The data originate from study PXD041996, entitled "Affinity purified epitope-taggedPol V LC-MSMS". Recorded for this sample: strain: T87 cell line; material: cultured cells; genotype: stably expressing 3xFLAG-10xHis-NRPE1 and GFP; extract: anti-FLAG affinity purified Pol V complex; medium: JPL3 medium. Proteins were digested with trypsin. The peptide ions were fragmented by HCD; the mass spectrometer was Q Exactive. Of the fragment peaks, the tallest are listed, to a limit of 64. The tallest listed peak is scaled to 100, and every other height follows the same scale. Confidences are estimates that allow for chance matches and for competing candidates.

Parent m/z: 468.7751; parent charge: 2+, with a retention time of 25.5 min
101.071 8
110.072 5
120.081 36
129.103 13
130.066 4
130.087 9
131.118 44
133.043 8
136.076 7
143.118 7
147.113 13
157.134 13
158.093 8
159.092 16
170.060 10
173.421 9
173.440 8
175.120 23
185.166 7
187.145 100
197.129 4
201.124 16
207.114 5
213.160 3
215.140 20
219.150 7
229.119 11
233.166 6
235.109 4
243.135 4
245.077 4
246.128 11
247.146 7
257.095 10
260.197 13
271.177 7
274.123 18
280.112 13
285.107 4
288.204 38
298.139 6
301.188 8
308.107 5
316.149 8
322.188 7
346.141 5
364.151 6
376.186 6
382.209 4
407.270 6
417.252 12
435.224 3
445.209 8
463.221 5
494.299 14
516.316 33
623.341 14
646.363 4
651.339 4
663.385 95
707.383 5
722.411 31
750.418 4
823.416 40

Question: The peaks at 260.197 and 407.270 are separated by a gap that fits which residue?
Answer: Subtraction gives 147.073, which matches the residue mass of phenylalanine (F) (147.068).

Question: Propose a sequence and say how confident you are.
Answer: TLVESFIK, firm, 99%

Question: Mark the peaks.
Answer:
187.15,a2+
120.08,imm. F
722.41,y6+
215.14,b2+
494.30,y4+
623.34,y5+
147.11,y1+
260.20,y2+
129.10,y1-H2O+
130.09,y1-NH3+
316.15,int. VES
364.15,int. ESF
298.14,int. VES-H2O
407.27,y3+
346.14,int. ESF-H2O
463.22,int. VESF
197.13,b2-H2O+

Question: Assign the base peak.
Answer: m/z 187.145: a2+, the first 2 residues (TL), charge 1+, minus CO.